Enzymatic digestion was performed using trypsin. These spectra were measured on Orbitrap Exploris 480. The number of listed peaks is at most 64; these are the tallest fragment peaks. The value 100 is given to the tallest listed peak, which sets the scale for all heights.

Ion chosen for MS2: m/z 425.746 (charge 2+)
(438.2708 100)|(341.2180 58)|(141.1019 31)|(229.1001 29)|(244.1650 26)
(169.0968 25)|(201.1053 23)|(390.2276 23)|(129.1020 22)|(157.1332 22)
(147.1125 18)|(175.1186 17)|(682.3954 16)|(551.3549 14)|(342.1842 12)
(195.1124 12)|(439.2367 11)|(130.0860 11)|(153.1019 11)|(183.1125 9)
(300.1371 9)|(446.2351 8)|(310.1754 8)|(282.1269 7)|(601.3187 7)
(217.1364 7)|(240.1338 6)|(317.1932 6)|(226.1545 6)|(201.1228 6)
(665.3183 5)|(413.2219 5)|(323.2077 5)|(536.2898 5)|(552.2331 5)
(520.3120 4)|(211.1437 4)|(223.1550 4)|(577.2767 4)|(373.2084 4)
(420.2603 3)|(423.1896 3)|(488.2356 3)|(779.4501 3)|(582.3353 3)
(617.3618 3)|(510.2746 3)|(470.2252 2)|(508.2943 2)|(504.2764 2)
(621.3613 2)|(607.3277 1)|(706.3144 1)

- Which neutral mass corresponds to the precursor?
  Multiplying (m/z − 1.00728) by 2 gives a neutral mass of 849.477 Da.

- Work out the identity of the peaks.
  m/z 438.2708: y(4)
m/z 341.2180: y(3)
m/z 141.1019: a(2)
m/z 229.1001: PM internal
m/z 244.1650: y(2)
m/z 169.0968: b(2)
m/z 201.1053: PM-CO internal
m/z 390.2276: y(7)++
m/z 129.1020: y(1)-H2O
m/z 147.1125: y(1)
m/z 682.3954: y(6)
m/z 551.3549: y(5)
m/z 342.1842: PML internal
m/z 195.1124: PP internal
m/z 439.2367: PMLP internal
m/z 130.0860: y(1)-NH3
m/z 300.1371: b(3)
m/z 282.1269: b(3)-H2O
m/z 226.1545: y(2)-H2O
m/z 413.2219: b(4)
m/z 323.2077: y(3)-H2O
m/z 536.2898: PMLPP internal
m/z 211.1437: LP internal
m/z 420.2603: y(4)-H2O
m/z 779.4501: y(7)
m/z 510.2746: b(5)
m/z 607.3277: b(6)

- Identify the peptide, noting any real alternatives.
  APMLPPPK
Confidence: 0.99

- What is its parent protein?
  U2 snRNP-associated SURP motif-containing protein (U2SURP, O15042, Homo sapiens), residues 396 to 403 (other genes whose proteins hold it: 1).

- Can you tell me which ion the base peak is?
  m/z 438.2708, ion y(4), the last 4 residues (PPPK), charge 1+.

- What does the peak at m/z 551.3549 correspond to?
  Assignment for m/z 551.3549: y(5), i.e. the last 5 residues (LPPPK), charge 1+.

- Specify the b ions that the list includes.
  b2, b3, b4, b5 and b6.